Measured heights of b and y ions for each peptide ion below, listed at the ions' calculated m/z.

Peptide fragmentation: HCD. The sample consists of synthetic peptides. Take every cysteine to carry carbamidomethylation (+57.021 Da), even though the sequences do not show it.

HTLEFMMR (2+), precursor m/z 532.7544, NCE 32
```text
927.443 100 (y7)
826.395 96 (y6)
759.349 2 (b6)
713.311 29 (y5)
584.268 27 (y4)
481.241 5 (b4)
437.200 4 (y3)
352.198 2 (b3)
306.159 3 (y2)
239.114 58 (b2)
175.119 29 (y1)
```

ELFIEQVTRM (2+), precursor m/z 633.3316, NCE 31
```text
1023.529 40 (y8)
876.461 50 (y7)
859.456 2 (b7)
763.377 100 (y6)
760.388 1 (b6)
634.334 53 (y5)
632.329 3 (b5)
512.268 3 (y8 2+)
506.276 22 (y4)
503.286 4 (b4)
438.734 2 (y7 2+)
407.207 25 (y3)
390.202 32 (b3)
382.192 2 (y6 2+)
306.159 11 (y2)
243.134 53 (b2)
150.058 4 (y1)
```

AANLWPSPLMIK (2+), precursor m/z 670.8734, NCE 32
```text
1084.622 3 (y9)
971.538 31 (y8)
785.459 100 (y7)
688.406 7 (y6)
653.341 1 (b6)
601.374 22 (y5)
556.288 15 (b5)
486.273 1 (y8 2+)
391.237 6 (y3)
370.208 23 (b4)
260.197 3 (y2)
257.124 57 (b3)
147.113 5 (y1)
143.081 7 (b2)
```

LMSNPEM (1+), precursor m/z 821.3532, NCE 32
```text
543.260 2 (b5)
490.197 5 (y4)
446.207 4 (b4)
376.154 100 (y3)
332.164 4 (b3)
279.101 6 (y2)
245.132 17 (b2)
```

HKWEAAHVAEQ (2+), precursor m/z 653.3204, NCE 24
```text
1168.575 4 (y10)
1159.564 6 (b10)
1040.480 39 (y9)
1030.522 11 (b9)
959.485 16 (b8)
860.416 10 (b7)
854.400 6 (y8)
725.358 7 (y7)
723.357 8 (b6)
654.321 7 (y6)
652.320 5 (b5)
584.791 23 (y10 2+)
583.283 12 (y5)
581.283 6 (b4)
580.286 100 (b10 2+)
515.765 30 (b9 2+)
480.246 30 (b8 2+)
452.240 7 (b3)
446.225 9 (y4)
430.712 14 (b7 2+)
347.156 14 (y3)
276.119 11 (y2)
266.161 49 (b2)
147.076 21 (y1)
```

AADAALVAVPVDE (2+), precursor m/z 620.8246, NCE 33
```text
782.441 3 (b9)
683.372 17 (b8)
612.335 19 (b7)
558.277 9 (y5)
513.267 19 (b6)
459.209 100 (y4)
400.183 23 (b5)
362.156 5 (y3)
329.146 16 (b4)
263.087 39 (y2)
258.108 19 (b3)
148.060 17 (y1)
143.081 5 (b2)
```

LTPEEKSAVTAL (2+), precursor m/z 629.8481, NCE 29
```text
1127.594 1 (b11)
1056.557 2 (b10)
1044.557 22 (y10)
955.509 3 (b9)
947.504 4 (y9)
856.441 1 (b8)
818.462 6 (y8)
689.419 2 (y7)
573.306 5 (y11 2+)
564.301 2 (b11 2+)
522.782 100 (y10 2+)
304.187 10 (y3)
215.139 30 (b2)
203.139 25 (y2)
132.102 13 (y1)
```

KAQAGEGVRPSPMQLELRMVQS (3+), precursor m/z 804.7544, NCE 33
```text
1331.681 8 (y11)
1142.580 100 (y21 2+)
1107.062 78 (y20 2+)
1103.588 8 (y9)
1043.033 94 (y19 2+)
1040.543 8 (b19 2+)
1007.514 86 (y18 2+)
979.003 11 (y17 2+)
975.529 14 (y8)
914.482 33 (y16 2+)
896.972 6 (b17 2+)
862.445 14 (y7)
840.430 8 (b16 2+)
775.909 8 (b15 2+)
733.403 28 (y6)
719.367 8 (b14 2+)
655.338 8 (b13 2+)
642.321 6 (b7)
620.318 6 (y5)
585.299 6 (b6)
449.249 6 (b9 2+)
399.235 14 (b4)
328.198 17 (b3)
234.108 8 (y2)
200.139 19 (b2)
106.050 11 (y1)
```

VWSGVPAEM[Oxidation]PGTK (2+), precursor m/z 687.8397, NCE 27
```text
1089.525 29 (y11)
1002.492 7 (y10)
945.471 3 (y9)
846.403 100 (y8)
749.350 2 (y7)
678.313 1 (y6)
638.306 1 (y12 2+)
549.270 2 (y5)
529.277 15 (b5)
430.208 14 (b4)
423.705 7 (y8 2+)
402.235 8 (y4)
373.187 3 (b3)
286.155 19 (b2)
```

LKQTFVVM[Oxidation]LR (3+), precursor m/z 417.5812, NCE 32
```text
881.491 2 (y7)
780.444 2 (y6)
717.429 10 (b6)
633.375 36 (y5)
618.361 21 (b5)
534.307 100 (y4)
505.279 8 (y8 2+)
482.270 2 (b8 2+)
435.238 55 (y3)
370.245 6 (b3)
309.684 2 (b5 2+)
288.203 23 (y2)
267.657 10 (y4 2+)
242.186 10 (b2)
175.119 31 (y1)
```

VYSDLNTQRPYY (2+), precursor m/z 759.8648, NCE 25
```text
1419.654 7 (y11)
1337.648 2 (b11)
1256.591 100 (y10)
1169.559 26 (y9)
1077.532 47 (b9)
1054.532 25 (y8)
941.448 71 (y7)
921.431 4 (b8)
827.405 43 (y6)
793.373 5 (b7)
726.357 26 (y5)
710.331 16 (y11 2+)
692.325 8 (b6)
669.328 11 (b11 2+)
628.799 9 (y10 2+)
598.298 37 (y4)
587.796 3 (b10 2+)
578.282 12 (b5)
539.270 6 (b9 2+)
527.769 3 (y8 2+)
465.198 18 (b4)
442.197 49 (y3)
350.171 14 (b3)
345.145 4 (y2)
263.139 58 (b2)
182.081 3 (y1)
```

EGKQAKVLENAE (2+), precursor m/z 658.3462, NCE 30
```text
1097.595 19 (b10)
1001.526 35 (y9)
983.552 79 (b9)
873.468 58 (y8)
854.509 50 (b8)
802.430 28 (y7)
741.425 46 (b7)
674.336 13 (y6)
642.357 22 (b6)
593.825 42 (y11 2+)
584.820 84 (b11 2+)
575.267 22 (y5)
565.314 37 (y10 2+)
549.301 53 (b10 2+)
514.262 34 (b5)
492.280 37 (b9 2+)
462.183 23 (y4)
443.225 42 (b4)
333.140 54 (y3)
315.166 22 (b3)
219.098 100 (y2)
187.071 28 (b2)
148.060 77 (y1)
```